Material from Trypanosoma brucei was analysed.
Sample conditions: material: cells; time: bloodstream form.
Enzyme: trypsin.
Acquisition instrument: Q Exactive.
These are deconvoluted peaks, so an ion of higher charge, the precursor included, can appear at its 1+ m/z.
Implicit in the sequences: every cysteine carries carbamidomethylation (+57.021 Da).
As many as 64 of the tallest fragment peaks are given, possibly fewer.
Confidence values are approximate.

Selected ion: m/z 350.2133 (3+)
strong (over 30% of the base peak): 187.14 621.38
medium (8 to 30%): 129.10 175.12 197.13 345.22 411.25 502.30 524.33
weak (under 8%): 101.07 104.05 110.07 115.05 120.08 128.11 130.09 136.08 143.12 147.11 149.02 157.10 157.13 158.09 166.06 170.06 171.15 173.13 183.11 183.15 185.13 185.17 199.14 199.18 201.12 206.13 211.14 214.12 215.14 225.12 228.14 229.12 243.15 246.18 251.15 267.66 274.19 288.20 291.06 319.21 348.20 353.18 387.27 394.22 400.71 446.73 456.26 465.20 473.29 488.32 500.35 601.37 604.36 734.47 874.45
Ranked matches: {"GGVTLPLHVR": "very high, 99%"}
Calculated monoisotopic mass: 1047.6189 Da
Mass error: -0.8 ppm
Matched intensity: 70%
Bonds covered: 8 of 9
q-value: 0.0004
Protein's organism: Trypanosoma brucei
Stretches of unproven order: none
Matched peaks:
| m/z | ion |
|---|---|
| 621.38 | y5 |
| 187.14 | int. TL-CO |
| 175.12 | y1 |
| 411.25 | y3 |
| 129.10 | int. GV-CO |
| 524.33 | y4 |
| 197.13 | int. TL-H2O |
| 183.15 | int. LP-CO |
| 110.07 | imm(H) |
| 215.14 | int. TL |
| 734.47 | y6 |
| 274.19 | y2 |
| 115.05 | b2 |
| 211.14 | int. LP |
| 206.13 | y3^2+ |
| 201.12 | int. VT |
| 604.36 | y5-NH3 |
| 348.20 | int. PLH |
| 183.11 | int. VT-H2O |
| 173.13 | int. VT-CO |
| 394.22 | y3-NH3 |
| 158.09 | y1-NH3 |
| 157.10 | int. GV |
| 251.15 | int. LH |
| 214.12 | b3 |